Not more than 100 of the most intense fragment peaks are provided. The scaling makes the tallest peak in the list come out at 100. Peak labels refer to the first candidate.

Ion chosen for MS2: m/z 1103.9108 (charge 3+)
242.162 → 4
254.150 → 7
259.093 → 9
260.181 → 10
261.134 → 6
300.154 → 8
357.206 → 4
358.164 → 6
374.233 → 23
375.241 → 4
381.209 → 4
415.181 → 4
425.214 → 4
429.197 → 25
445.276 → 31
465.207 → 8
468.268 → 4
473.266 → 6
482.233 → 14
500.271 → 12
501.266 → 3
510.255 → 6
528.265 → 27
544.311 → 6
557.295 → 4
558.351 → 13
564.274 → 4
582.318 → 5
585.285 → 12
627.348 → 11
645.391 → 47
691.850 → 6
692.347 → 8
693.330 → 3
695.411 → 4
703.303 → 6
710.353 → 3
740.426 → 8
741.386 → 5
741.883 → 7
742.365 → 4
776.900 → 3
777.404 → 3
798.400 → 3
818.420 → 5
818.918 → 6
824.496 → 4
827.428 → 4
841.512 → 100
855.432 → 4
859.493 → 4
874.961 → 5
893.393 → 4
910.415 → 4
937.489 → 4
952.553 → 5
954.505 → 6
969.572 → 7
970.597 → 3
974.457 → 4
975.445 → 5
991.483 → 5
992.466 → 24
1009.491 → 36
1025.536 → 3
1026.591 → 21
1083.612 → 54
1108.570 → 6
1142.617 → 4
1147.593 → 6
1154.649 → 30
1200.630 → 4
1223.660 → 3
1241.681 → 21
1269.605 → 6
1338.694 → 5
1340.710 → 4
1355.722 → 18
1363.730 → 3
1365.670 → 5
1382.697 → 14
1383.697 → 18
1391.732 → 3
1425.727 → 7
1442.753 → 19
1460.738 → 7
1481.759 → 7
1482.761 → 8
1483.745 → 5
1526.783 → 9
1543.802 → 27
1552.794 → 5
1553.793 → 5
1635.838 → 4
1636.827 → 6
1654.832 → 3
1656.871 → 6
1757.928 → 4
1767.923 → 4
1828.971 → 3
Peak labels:
254.150 internal VGP
259.093 internal EE
300.154 b3
415.181 internal EEVG
425.214 internal PNNV
429.197 b4
445.276 y4
500.271 a5
510.255 b5-H2O
528.265 b5
544.311 internal PYIVA
557.295 a6
582.318 internal PVSLAN
585.285 b6
645.391 y6
841.512 y8
893.393 b9-NH3
910.415 b9
969.572 y9
991.483 b10-H2O
992.466 b10-NH3
1009.491 b10
1026.591 y10
1083.612 y11
1142.617 y23-NH3^2
1154.649 y12
1223.660 y13-H2O
1241.681 y13
1269.605 b12
1338.694 y14-NH3
1355.722 y14
1365.670 b13-NH3
1382.697 b13
1383.697 b13 13C
1391.732 y28^2
1425.727 y15-NH3
1442.753 y15
1481.759 b14
1482.761 b14 13C
1526.783 y16-NH3
1543.802 y16
1552.794 b15
1553.793 b15 13C
1635.838 b16-H2O
1636.827 b16-NH3
1656.871 y17
1757.928 y18
1828.971 y19
What it could be:
1. GIEEVGPNNVPYIVATITSNSAGGQPVSLANLK [0.99]
Modified residues: none; Theoretical neutral mass: 3308.7252 Da; Mass error: -4.4 ppm; Bonds covered: 22 of 32; Species: Escherichia coli; Observed mass: 3308.711 Da; Residues whose order the peaks leave open: G1-E3, P7-N9, P11-Y12, P26-V27, S28-L29, A30-K33

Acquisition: The material is from Escherichia coli. Cells lysed by homogenizer and sonication; aggregate pellet washed with Triton X-100/deoxycholate, solubilized in 8 M urea, reduced, alkylated, trypsin digested, C18 cleaned; nano-LC C18 reverse phase, Q Exactive HF positive mode DDA top 10. Sample conditions: material: cells; extract: insoluble protein aggregates (detergent-washed pellet). The sample was digested using trypsin. The instrument used was Q Exactive HF.